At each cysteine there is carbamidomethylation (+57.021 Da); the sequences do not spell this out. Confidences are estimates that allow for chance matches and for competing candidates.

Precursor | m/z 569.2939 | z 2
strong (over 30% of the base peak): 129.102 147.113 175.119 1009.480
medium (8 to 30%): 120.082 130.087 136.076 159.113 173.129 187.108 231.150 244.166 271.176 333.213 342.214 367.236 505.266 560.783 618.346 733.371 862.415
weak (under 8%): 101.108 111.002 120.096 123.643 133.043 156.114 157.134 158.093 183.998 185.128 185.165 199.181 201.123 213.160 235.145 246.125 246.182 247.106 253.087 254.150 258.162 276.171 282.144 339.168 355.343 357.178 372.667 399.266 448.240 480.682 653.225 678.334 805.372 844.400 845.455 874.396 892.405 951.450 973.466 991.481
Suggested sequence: KFEDLGDSVK
Confidence: near certain, 99%
Elemental formula: C50H80N12O18 | Calculated monoisotopic mass: 1136.5714 Da | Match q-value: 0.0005 | Stretches of unproven order: none
Peaks accounted for: 101.108 -> a1; 120.082 -> imm F; 129.102 -> y1-H2O; 130.087 -> y1-NH3; 147.113 -> y1; 246.182 -> y2; 258.162 -> b2-H2O; 276.171 -> b2; 333.213 -> y3; 448.240 -> y4; 505.266 -> y5; 560.783 -> precursor-NH3++; 618.346 -> y6; 733.371 -> y7; 805.372 -> b7; 844.400 -> y8-H2O; 862.415 -> y8; 874.396 -> b8-H2O; 892.405 -> b8; 973.466 -> b9-H2O; 991.481 -> b9; 1009.480 -> y9

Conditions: Digestion: trypsin. Fragmentation was carried out by HCD, with Q Exactive HF as the instrument.